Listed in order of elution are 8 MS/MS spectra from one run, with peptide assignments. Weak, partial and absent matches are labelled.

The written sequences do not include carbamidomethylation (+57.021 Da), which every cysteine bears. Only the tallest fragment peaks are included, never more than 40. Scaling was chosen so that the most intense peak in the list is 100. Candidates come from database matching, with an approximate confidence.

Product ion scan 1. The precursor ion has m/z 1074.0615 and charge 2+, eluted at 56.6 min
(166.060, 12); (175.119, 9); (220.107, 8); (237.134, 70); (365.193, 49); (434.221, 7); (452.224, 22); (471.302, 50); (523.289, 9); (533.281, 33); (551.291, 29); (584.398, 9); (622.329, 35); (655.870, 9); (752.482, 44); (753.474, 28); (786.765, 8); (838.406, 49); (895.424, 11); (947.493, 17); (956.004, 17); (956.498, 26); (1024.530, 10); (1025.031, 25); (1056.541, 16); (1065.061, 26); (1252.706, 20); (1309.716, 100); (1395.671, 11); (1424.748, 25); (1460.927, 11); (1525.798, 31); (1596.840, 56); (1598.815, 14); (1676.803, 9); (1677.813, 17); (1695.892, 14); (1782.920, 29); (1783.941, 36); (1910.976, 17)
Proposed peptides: {"VHQSVATDGPSSTQPALPKAR": "secure"}
Mods: none | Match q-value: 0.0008
Assigned peaks: 175.12 (y1+), 237.13 (b2+), 365.19 (b3+), 434.22 (b4-H2O+), 452.22 (b4+), 471.30 (y4+), 533.28 (b5-H2O+), 551.29 (b5+), 584.40 (y5+), 622.33 (b6+), 752.48 (y7+), 838.41 (b8+), 895.42 (b9+), 947.49 (y19-NH3++), 956.00 (y19++), 956.50 (y19++ isotope), 1024.53 (y20++), 1065.06 (p-H2O++), 1252.71 (y12+), 1309.72 (y13+), 1395.67 (b14+), 1424.75 (y14+), 1525.80 (y15+), 1596.84 (y16+), 1676.80 (b17+), 1677.81 (b17+ isotope), 1695.89 (y17+), 1782.92 (y18+), 1910.98 (y19+)

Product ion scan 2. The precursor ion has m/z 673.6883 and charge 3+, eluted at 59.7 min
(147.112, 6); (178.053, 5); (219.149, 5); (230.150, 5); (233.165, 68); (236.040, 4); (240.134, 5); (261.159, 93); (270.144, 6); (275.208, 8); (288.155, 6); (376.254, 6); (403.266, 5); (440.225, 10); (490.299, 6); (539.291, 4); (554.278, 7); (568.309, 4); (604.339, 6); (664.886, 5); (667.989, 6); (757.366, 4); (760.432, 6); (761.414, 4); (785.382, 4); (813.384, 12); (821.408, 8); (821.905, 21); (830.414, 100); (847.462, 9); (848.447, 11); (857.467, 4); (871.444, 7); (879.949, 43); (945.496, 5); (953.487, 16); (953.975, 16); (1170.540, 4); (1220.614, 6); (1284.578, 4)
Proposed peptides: {"IFVPARN(deam)NMQSGVNNTKK": "uncertain", "IFVPARNNMQ(deam)SGVNNTKK": "outside chance", "IFVPARNN(deam)MQSGVNNTKK": "outside chance", "IFVPARNNMQSGVN(deam)NTKK": "outside chance"}
Localization is not certain.
Assigned peaks (top candidate): 147.11 (y1+), 230.15 (int. TK), 233.17 (a2+), 261.16 (b2+), 275.21 (y2+), 376.25 (y3+), 440.23 (int. PARN(deam)), 490.30 (y4+), 604.34 (y5+), 760.43 (y7+), 813.38 (b15-H2O++), 821.41 (y15-H2O++), 821.91 (y15-NH3++), 830.41 (y15++), 847.46 (y8+), 871.44 (y16-NH3++), 879.95 (y16++), 953.49 (y17++), 1220.61 (y11+)

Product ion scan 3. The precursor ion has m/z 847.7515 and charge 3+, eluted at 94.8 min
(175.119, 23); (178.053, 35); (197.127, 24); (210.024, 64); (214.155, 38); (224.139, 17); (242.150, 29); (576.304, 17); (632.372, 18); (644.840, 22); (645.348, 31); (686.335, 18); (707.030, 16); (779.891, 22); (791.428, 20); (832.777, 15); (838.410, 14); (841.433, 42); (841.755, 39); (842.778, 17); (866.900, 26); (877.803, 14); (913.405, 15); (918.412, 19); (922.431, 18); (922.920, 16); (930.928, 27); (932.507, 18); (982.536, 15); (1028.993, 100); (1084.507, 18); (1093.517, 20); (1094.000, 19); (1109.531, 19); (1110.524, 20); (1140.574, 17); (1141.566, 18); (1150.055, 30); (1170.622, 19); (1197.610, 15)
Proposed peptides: {"QLIEPVQYDEQGMAFSKSEGKR as its M+1 isotope": "probable"}
Mods: none | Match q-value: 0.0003
Assigned peaks: 175.12 (y1+), 197.13 (int. PV), 214.16 (a2+), 224.14 (b2-H2O+), 242.15 (b2+), 576.30 (y5+), 791.43 (y7+), 841.76 (p-NH3+++), 866.90 (y15++), 922.43 (y16-NH3++), 930.93 (y16++), 1028.99 (y18++), 1084.51 (y19-H2O++), 1093.52 (y19++), 1110.52 (b20-H2O++), 1140.57 (y10+), 1150.06 (y20++), 1197.61 (y11+)

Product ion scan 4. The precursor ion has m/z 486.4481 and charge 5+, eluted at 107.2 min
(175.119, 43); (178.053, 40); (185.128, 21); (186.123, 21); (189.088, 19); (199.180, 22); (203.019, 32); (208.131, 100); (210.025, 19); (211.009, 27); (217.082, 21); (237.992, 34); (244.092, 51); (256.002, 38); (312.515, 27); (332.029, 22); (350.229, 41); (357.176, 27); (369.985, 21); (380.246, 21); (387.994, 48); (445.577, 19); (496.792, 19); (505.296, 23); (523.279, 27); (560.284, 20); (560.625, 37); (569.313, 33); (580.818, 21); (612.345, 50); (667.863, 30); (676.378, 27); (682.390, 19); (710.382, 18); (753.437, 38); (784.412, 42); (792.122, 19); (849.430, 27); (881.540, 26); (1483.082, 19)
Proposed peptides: {"GDALIEMESEQDVQKALEKHR as its M+2 isotope": "secure"}
Mods: none | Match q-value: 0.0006
Assigned peaks: 175.12 (y1+), 244.09 (b3+), 357.18 (b4+), 505.30 (y8++), 523.28 (y13+++), 569.31 (y4+), 612.35 (y10++), 667.86 (y11-NH3++), 676.38 (y11++), 682.39 (y5+), 753.44 (y6+), 784.41 (y13++), 881.54 (y7+)

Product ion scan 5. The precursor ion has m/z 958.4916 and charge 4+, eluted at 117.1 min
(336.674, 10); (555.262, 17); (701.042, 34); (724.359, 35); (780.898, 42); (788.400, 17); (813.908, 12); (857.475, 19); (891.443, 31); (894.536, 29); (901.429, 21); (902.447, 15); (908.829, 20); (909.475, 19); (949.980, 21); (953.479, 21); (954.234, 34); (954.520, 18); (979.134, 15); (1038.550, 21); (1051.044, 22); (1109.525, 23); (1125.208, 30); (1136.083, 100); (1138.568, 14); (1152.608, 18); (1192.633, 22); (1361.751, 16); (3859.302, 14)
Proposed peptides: {"MAVAAREGDAHPLGALPVGTLIN(deam)NVESEPGRGAQYIR": "uncertain"}
Assigned peaks: 555.26 (b11++), 724.36 (b15++), 780.90 (b16++), 788.40 (y14++), 901.43 (b9+), 902.45 (y16++), 949.98 (y17-H2O++), 954.23 (p-NH3++++), 1109.53 (b11+), 1136.08 (y21++), 1192.63 (y22++), 1361.75 (y26++)

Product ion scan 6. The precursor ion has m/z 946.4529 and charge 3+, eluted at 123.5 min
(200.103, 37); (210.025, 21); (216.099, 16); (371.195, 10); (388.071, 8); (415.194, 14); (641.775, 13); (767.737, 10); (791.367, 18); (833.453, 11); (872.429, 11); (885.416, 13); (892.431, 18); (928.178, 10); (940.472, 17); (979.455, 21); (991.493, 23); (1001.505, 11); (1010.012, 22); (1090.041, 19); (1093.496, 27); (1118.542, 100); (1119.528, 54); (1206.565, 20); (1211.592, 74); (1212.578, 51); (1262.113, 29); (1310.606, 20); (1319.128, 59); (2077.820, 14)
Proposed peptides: {"AQNTWGCGNSLRTALINSTGEEVAMR as its M+1 isotope": "probable"}
Mods: only the fixed ones | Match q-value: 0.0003
Assigned peaks: 200.10 (b2+), 216.10 (int. NT), 415.19 (b4+), 791.37 (y7+), 872.43 (b16++), 892.43 (y8+), 979.46 (y9+), 1001.51 (y19-NH3++), 1010.01 (y19++), 1090.04 (y20++), 1093.50 (y10+), 1118.54 (y21++), 1206.57 (y11+), 1211.59 (y22++), 1262.11 (y23++), 1310.61 (y24-NH3++), 1319.13 (y24++)

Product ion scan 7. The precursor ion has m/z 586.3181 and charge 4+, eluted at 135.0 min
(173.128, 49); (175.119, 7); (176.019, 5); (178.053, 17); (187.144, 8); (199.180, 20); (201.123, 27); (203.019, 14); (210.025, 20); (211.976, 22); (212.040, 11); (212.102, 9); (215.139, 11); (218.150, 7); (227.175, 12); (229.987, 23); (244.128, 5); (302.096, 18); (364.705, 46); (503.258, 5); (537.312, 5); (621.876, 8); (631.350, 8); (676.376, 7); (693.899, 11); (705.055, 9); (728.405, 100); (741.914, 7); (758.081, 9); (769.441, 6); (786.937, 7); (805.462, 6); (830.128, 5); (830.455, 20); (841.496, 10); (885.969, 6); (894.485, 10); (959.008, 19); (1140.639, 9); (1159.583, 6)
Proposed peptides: unassigned

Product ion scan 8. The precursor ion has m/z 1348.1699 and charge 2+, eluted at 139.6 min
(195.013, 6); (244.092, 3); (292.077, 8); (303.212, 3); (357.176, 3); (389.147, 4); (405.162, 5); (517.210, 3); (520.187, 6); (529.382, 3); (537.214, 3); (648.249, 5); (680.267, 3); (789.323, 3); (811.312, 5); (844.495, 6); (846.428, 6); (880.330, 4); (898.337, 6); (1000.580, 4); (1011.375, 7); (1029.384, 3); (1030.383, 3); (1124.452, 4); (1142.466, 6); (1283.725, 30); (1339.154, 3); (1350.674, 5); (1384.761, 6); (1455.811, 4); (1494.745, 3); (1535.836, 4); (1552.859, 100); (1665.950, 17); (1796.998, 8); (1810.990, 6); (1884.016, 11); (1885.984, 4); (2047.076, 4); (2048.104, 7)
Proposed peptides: {"MCLDQYSMLPATPWGVWEIIKR as its M+1 isotope": "secure"}
Mods: only the fixed ones | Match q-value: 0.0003
Assigned peaks: 244.09 (int. DQ), 292.08 (b2+), 303.21 (y2+), 357.18 (int. LDQ), 389.15 (int. CLD), 405.16 (b3+), 517.21 (int. CLDQ), 520.19 (b4+), 529.38 (y4+), 648.25 (b5+), 811.31 (b6+), 844.50 (y6+), 880.33 (b7-H2O+), 898.34 (b7+), 1000.58 (y8+), 1011.38 (b8-H2O+), 1029.38 (b8+), 1030.38 (b8+ isotope), 1124.45 (b9-H2O+), 1142.47 (b9+), 1283.73 (y10+), 1339.15 (p-NH3++), 1384.76 (y11+), 1455.81 (y12+), 1535.84 (y13-NH3+), 1552.86 (y13+), 1665.95 (y14+), 1797.00 (y15+), 1884.02 (y16+), 2047.08 (y17+)

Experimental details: Species in the dataset: Homo sapiens and Mus musculus. Digest: trypsin. The instrument was Q Exactive.